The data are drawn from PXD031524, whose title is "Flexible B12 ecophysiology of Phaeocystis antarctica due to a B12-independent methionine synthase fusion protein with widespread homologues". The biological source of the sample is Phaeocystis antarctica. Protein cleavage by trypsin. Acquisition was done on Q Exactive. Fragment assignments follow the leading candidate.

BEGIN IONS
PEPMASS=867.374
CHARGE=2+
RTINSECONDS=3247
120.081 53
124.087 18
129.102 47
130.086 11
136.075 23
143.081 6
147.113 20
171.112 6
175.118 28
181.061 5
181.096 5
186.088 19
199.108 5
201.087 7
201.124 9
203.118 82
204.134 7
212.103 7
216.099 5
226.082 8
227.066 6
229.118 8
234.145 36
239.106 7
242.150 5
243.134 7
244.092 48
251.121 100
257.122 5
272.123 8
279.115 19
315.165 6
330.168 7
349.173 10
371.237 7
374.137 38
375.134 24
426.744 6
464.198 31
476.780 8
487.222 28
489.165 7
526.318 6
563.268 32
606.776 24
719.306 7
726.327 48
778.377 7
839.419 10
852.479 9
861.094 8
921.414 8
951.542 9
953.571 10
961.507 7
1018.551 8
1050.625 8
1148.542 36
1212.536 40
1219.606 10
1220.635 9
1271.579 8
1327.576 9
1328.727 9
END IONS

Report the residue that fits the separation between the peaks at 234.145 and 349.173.
The two peaks differ by 115.028; this matches aspartate (D), residue mass 115.027.

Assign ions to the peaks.
147.113 y1+; 234.145 y2+; 349.173 y3+; 464.198 y4+; 563.268 y5+; 726.327 y6+; 839.419 y7+; 1212.536 y10+; 606.776 y10++; 1327.576 y11+; 279.115 b2+; 129.102 y1-H2O+; 130.086 y1-NH3+; 1148.542 y10-CH4SO+; 719.306 y12-H2O++; 251.121 a2+; 216.099 int(QD-CO); 243.134 int(EI); 244.092 int(QD); 374.137 int(PM[+15.9949]E); 375.134 int(MQD); 487.222 int(PM[+15.9949]EI); 489.165 int(DPM[+15.9949]E); 120.081 Imm-F; 136.075 Imm-Y

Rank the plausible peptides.
FMQDPM[+15.9949]EIYVDDSK 99%

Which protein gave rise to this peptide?
RNA helicase (PANT1444_LOCUS2960, A0A7S0HC35), residues 255 to 268 (other genes whose proteins hold it: 1).

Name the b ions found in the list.
b2.

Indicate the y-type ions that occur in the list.
y1, y2, y3, y4, y5, y6, y7, y10 and y11.